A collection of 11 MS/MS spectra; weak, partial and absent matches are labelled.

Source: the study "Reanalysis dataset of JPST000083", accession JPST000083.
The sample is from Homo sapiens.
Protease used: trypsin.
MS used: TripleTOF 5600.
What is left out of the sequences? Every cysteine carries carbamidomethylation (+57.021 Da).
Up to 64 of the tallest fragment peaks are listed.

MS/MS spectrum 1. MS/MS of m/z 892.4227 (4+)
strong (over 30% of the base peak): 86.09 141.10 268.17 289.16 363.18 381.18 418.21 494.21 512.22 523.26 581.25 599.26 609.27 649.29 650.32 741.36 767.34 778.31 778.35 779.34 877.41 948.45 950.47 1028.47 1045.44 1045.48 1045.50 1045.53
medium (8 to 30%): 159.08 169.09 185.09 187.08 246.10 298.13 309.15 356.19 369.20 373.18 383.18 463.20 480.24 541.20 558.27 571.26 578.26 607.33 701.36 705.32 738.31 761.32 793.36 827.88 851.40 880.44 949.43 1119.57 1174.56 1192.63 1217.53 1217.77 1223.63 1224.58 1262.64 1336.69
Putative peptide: EPATMSWLEENVHEVLQAVDAGDPAVEACENR 60%
Neutral mass: 3565.662 Da
Identified fragments: PAV internal 268.17 | y(2) 289.16 | b(4)-18 381.18 | y(3) 418.21 | b(5)-18 512.22 | b(6)-18 599.26 | y(11)(2+) 609.27 | y(5) 649.29 | y(6) 778.31 | y(15)-18(2+) 778.35 | y(16)(2+) 851.40 | y(7) 877.41 | y(18)-18(2+) 948.45 | y(9)-17 1028.47 | b(9) 1045.48 | y(11) 1217.53

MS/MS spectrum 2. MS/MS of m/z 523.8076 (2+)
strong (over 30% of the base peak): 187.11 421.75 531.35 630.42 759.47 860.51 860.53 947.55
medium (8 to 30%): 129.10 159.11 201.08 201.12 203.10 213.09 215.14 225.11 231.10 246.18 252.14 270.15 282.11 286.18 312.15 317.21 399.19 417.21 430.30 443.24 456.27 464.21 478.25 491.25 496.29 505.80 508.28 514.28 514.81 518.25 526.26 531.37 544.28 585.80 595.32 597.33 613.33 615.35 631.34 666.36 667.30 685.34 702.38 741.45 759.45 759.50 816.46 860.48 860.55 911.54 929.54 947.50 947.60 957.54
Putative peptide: VSTEVTLAVK 99%
Calculated monoisotopic mass: 1045.6019 Da; Mass error: -1.2 ppm; Backbone bonds with an ion: 7 of 9; Neutral mass: 1045.601 Da; Residues the ladder does not order: L7-A8, V9-K10
Identified fragments: b(2) 187.11 | VT internal 201.12 | TE-28 internal 203.10 | TE-18 internal 213.09 | TL internal 215.14 | TE internal 231.10 | y(2) 246.18 | b(3)-18 270.15 | TLA internal 286.18 | b(4)-18 399.19 | b(4) 417.21 | y(8)-18(2+) 421.75 | y(4) 430.30 | p-18(2+) 514.81 | y(5) 531.35 | y(6) 630.42 | y(7)-18 741.45 | y(7) 759.47 | y(8) 860.51 | y(9)-18 929.54 | y(9) 947.55

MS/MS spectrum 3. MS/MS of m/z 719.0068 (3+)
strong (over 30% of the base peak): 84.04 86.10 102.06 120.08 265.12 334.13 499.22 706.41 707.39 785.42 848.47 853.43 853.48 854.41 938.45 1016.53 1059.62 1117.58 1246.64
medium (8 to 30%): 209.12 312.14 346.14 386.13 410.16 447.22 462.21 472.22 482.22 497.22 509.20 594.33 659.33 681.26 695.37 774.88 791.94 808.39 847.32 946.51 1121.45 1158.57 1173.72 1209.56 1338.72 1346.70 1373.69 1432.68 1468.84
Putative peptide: TASYEEEVETYFFEGLLK 90%
Calculated monoisotopic mass: 2154.0045 Da; Mass error: -2.7 ppm; Backbone bonds with an ion: 6 of 17; Neutral mass: 2153.999 Da; Residues the ladder does not order: T1-E6, E7-V8, F13-K18
Identified fragments: immonium L/I 86.10 | immonium F 120.08 | FEGL internal 447.22 | b(6) 681.26 | y(6) 706.41 | y(7) 853.48 | y(8) 1016.53 | y(9) 1117.58 | b(10)-18 1121.45 | y(10) 1246.64

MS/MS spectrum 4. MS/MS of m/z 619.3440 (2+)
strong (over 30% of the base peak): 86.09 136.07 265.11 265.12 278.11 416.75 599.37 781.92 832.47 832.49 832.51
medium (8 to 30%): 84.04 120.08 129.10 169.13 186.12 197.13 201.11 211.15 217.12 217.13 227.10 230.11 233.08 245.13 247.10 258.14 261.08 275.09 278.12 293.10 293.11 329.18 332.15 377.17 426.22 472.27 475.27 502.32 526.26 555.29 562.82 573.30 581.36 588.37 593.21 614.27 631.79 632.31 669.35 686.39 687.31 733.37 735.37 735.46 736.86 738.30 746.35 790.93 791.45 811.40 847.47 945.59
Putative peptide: EYLPFLNTLK 90%
Calculated monoisotopic mass: 1236.6754 Da; Mass error: -1.6 ppm; Backbone bonds with an ion: 3 of 9; Neutral mass: 1236.673 Da; Residues the ladder does not order: E1-Y2, P4-F5, L6-K10
Identified fragments: a(2) 265.12 | b(2) 293.11 | y(7)(2+) 416.75 | y(5) 588.37 | b(5)-18 632.31 | y(7) 832.49 | y(8) 945.59

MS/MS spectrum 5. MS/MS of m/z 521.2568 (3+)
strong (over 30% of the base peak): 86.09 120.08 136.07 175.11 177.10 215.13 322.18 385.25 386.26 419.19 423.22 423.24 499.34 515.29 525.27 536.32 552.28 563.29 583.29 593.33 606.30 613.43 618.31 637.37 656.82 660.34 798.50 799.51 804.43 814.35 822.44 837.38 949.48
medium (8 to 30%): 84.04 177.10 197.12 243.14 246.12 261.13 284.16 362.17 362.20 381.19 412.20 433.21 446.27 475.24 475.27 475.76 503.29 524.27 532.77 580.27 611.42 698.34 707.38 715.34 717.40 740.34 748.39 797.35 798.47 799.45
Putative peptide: APTYFCGQTLTFR 99%
Calculated monoisotopic mass: 1560.7395 Da; Mass error: +5.8 ppm; Backbone bonds with an ion: 6 of 12; Neutral mass: 1560.749 Da; Residues the ladder does not order: A1-Y4, G7-Q8, T11-R13
Identified fragments: y(3) 423.24 | b(4) 433.21 | y(4) 536.32 | b(5) 580.27 | y(5) 637.37 | y(6)-17 748.39 | y(7)-18 804.43 | y(7) 822.44

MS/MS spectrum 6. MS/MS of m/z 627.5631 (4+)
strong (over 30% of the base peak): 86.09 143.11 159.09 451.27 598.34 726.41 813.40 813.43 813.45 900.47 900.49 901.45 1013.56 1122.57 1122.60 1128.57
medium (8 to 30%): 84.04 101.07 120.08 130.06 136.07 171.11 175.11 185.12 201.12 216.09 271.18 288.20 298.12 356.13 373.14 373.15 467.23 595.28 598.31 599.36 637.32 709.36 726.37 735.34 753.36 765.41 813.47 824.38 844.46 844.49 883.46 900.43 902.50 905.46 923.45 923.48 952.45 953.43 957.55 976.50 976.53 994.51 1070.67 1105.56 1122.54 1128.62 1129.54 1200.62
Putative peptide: AVTLHDQGTAQWADLSSQFYLR 90%
Calculated monoisotopic mass: 2506.2241 Da; Mass error: -0.3 ppm; Backbone bonds with an ion: 10 of 21; Neutral mass: 2506.223 Da; Residues the ladder does not order: A1-T9, W12-A13, D14-L15, L21-R22
Identified fragments: y(2)-17 271.18 | y(2) 288.20 | WAD internal 373.15 | y(3) 451.27 | TLHD internal 467.23 | y(4) 598.34 | y(5)-17 709.36 | y(5) 726.41 | y(6) 813.43 | y(7) 900.47 | b(9)-18 905.46 | b(9) 923.45 | b(10)-18 976.50 | b(10) 994.51 | b(11) 1122.54 | y(9) 1128.57

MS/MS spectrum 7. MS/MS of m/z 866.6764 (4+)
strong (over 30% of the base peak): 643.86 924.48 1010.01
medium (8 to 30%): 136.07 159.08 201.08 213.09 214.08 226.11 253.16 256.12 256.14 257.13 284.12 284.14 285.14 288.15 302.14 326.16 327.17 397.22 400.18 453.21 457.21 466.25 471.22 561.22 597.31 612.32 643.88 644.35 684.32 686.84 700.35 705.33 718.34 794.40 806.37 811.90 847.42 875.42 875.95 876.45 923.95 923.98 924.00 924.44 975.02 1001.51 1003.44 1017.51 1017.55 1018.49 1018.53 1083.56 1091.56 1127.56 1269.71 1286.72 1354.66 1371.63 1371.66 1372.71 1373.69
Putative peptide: AEPWLSQPASGSAYATPGAYGDIRPSAASWVGSR 60%
Neutral mass: 3462.676 Da
Identified fragments: ATPG internal 327.17 | PWL internal 397.22 | PASGS internal 400.18 | PASGSA internal 471.22 | b(5) 597.31 | PWLSQ internal 612.32 | y(12)(2+) 643.86 | b(6) 684.32 | b(7)-18 794.40 | y(17)(2+) 875.42 | y(18)(2+) 923.95 | y(20)-17(2+) 1001.51 | y(20)(2+) 1010.01 | y(10) 1017.51 | y(21)(2+) 1091.56 | y(12) 1286.72

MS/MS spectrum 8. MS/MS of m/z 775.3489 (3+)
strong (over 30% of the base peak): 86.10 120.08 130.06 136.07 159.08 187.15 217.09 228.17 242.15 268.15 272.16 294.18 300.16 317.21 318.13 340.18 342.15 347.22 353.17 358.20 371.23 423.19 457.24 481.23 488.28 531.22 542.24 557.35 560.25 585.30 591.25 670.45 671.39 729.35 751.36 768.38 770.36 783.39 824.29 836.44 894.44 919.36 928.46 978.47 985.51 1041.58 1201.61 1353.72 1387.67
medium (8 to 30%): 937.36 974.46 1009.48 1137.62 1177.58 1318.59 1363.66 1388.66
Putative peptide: GETDEEYLWCIEQTLYFK 90%
Calculated monoisotopic mass: 2323.0355 Da; Mass error: -4.6 ppm; Backbone bonds with an ion: 7 of 17; Neutral mass: 2323.025 Da; Residues the ladder does not order: G1-Y7, E12-L15, F17-K18
Identified fragments: immonium L/I 86.10 | immonium F 120.08 | immonium Y 136.07 | y(2) 294.18 | y(3) 457.24 | CIEQ internal 531.22 | b(7) 824.29 | b(8)-18 919.36 | y(7) 928.46 | b(8) 937.36 | y(8) 1041.58 | y(9) 1201.61 | y(10) 1387.67

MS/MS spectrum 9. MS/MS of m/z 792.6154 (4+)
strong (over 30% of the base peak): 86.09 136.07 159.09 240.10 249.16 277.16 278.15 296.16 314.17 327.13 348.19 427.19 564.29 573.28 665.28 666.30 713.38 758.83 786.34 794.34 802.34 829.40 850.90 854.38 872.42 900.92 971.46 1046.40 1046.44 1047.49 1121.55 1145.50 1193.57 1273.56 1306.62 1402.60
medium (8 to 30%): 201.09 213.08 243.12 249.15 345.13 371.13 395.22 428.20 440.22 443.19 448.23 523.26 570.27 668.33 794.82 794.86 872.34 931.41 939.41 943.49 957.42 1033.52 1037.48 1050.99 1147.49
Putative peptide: EALVNWDPVDQTVLANEQVDEHGCSWR 90%
Calculated monoisotopic mass: 3166.4414 Da; Mass error: -2.8 ppm; Backbone bonds with an ion: 13 of 26; Neutral mass: 3166.432 Da; Residues the ladder does not order: E1-A2, V4-V13, G23-C24, S25-R27
Identified fragments: immonium W 159.09 | b(2) 201.09 | b(3)-18 296.16 | b(3) 314.17 | DPVD internal 427.19 | PVDQ internal 440.22 | y(3) 448.23 | y(5) 665.28 | y(12)(2+) 758.83 | y(13)(2+) 794.34 | y(6) 802.34 | y(14)(2+) 850.90 | y(7) 931.41 | y(8) 1046.40 | b(10)-18 1121.55 | y(9) 1145.50 | y(10) 1273.56 | y(11) 1402.60

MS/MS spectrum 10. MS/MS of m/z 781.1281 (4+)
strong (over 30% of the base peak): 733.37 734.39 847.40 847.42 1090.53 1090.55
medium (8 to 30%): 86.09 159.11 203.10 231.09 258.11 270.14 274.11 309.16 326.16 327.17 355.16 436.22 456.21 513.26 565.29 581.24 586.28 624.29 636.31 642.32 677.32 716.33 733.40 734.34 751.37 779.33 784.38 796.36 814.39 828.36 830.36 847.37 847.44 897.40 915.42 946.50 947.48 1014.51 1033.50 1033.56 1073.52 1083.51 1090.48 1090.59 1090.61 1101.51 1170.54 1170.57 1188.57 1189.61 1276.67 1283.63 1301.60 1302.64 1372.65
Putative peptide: TEQGGAHFSVSSLAEGSVTSVGSVNPAENFR 90%
Calculated monoisotopic mass: 3120.4748 Da; Mass error: +2.7 ppm; Backbone bonds with an ion: 10 of 30; Neutral mass: 3120.483 Da; Residues the ladder does not order: T1-F8, S9-S11, S12-L13, E15-S20, S23-V24, A27-R31
Identified fragments: a(2) 203.10 | y(5) 636.31 | y(6)-17 716.33 | y(6) 733.37 | b(17)-18(2+) 814.39 | b(8) 828.36 | y(7) 847.40 | b(9)-18 897.40 | y(9) 1033.50 | y(10)-17 1073.52 | y(10) 1090.53 | b(11) 1101.51 | b(12)-18 1170.54 | y(11) 1189.61 | b(13) 1301.60 | b(14) 1372.65

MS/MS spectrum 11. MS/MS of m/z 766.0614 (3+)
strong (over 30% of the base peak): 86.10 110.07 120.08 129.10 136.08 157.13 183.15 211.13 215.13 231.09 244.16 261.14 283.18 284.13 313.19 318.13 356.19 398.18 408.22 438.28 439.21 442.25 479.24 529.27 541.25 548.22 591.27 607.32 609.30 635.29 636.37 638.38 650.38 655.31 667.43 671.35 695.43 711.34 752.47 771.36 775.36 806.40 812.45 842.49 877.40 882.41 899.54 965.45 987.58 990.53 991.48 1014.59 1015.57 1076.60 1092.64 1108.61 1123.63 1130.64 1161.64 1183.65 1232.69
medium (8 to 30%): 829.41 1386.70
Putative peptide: AYTASLGETAVAFDFGPLAAVPK 90%
Calculated monoisotopic mass: 2295.1787 Da; Mass error: -7.1 ppm; Backbone bonds with an ion: 7 of 22; Neutral mass: 2295.162 Da; Residues the ladder does not order: A1-A10, F13-D14, P17-V21, P22-K23
Identified fragments: immonium L/I 86.10 | immonium F 120.08 | y(1)-18 129.10 | immonium Y 136.08 | y(2) 244.16 | y(7) 695.43 | y(8) 752.47 | b(8)-18 775.36 | y(9) 899.54 | b(10) 965.45 | y(11) 1161.64 | y(12) 1232.69